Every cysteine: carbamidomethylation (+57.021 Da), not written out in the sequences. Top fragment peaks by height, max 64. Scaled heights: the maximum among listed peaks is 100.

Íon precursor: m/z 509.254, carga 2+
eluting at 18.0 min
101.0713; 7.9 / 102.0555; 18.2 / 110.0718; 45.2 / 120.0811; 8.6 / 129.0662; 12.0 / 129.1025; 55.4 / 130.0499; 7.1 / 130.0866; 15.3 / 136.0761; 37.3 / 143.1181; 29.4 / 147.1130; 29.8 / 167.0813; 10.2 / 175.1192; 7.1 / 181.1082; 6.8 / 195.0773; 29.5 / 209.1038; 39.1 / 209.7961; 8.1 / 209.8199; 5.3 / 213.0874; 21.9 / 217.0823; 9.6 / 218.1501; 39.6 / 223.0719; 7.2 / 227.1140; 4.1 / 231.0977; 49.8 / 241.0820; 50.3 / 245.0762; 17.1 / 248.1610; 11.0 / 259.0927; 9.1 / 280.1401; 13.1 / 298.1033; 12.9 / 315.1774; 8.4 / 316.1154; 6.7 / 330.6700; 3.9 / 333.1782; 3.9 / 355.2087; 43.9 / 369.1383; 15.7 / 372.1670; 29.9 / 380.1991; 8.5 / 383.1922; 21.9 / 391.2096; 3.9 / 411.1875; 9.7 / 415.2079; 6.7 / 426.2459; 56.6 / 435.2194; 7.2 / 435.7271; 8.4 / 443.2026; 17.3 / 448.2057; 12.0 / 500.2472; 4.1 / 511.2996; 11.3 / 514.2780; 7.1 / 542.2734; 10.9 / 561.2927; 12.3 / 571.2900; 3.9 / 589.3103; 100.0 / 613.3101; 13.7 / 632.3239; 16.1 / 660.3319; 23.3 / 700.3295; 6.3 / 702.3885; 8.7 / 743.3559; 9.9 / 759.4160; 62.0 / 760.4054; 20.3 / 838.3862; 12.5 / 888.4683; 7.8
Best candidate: EEGLYAHAK (99%)
Modified residues: none | Chemical formula: C45H68N12O15 | Calculated mass: 1016.4927 Da | Explained intensity: 63% | Bond coverage: 7 of 8 | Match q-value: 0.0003 | Source protein: Histidinol dehydrogenase (hisD, Q186D5) | Protein positions: 405-413 | Precursor neutral mass: 1016.493 Da | Order not shown by the fragments: none
Peak labels: 102.06 a1; 110.07 imm. H; 129.10 y1-H2O; 130.09 y1-NH3; 136.08 imm. Y; 147.11 y1; 181.11 internal-AH-CO; 209.10 internal-AH; 218.15 y2; 231.10 a2; 241.08 b2-H2O; 259.09 b2; 280.14 internal-AHA; 298.10 b3-H2O; 316.12 b3; 355.21 y3; 372.17 internal-YAH; 411.19 b4-H2O; 426.25 y4; 435.73 y8-H2O++; 443.20 internal-YAHA; 500.25 prec-H2O++; 589.31 y5; 702.39 y6; 759.42 y7

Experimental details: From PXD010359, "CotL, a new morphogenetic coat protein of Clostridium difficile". Biological source: Clostridioides difficile 630. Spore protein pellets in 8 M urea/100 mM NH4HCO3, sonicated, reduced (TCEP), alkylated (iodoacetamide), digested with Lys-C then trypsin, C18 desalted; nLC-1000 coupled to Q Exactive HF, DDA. Sample details: strain: 630; material: spores; extract: total spore proteins, urea 8 M. Proteins were proteolysed with trypsin. Mass spectrometer: Q Exactive HF. Fragmentation method: HCD.